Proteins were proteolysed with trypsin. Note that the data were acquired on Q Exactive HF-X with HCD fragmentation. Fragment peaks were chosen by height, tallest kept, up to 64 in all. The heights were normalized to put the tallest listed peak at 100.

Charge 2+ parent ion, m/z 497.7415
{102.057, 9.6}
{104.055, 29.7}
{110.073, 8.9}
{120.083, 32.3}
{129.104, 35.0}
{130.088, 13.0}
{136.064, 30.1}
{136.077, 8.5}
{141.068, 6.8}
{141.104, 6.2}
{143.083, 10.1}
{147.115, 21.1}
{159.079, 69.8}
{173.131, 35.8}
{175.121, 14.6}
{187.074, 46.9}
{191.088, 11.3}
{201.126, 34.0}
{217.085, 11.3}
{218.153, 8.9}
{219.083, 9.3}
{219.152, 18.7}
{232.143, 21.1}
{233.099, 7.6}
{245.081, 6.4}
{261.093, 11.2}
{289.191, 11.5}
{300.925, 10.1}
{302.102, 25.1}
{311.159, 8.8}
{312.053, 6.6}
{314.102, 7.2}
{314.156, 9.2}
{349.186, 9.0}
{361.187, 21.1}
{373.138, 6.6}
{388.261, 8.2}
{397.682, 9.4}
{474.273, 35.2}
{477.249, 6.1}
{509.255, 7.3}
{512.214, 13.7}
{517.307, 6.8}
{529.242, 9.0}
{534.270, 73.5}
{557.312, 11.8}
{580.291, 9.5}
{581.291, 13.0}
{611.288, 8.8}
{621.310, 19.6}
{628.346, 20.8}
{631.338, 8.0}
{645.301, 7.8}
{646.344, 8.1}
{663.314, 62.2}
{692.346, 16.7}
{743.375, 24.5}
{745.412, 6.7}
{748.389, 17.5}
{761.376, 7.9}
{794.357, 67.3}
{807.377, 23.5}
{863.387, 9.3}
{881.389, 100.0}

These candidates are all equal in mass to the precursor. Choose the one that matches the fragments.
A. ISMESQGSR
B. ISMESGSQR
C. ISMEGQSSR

Option C. Matching the b and y ions to the spectrum gives 7 for A, 7 for B and 9 for C.

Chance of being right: 0.99
Peak identities: 175.12 y1 +R, 349.19 y3 +SS, 477.25 y4 +Q, 534.27 y5 +G, 663.31 y6 +E, 794.36 y7 +M, 397.68 y7^2, 881.39 y8 +S, 201.13 b2 +IS, 645.30 y6-18, 314.16 b3-18, 173.13 a2, 102.06 imm(E), 104.06 imm(M)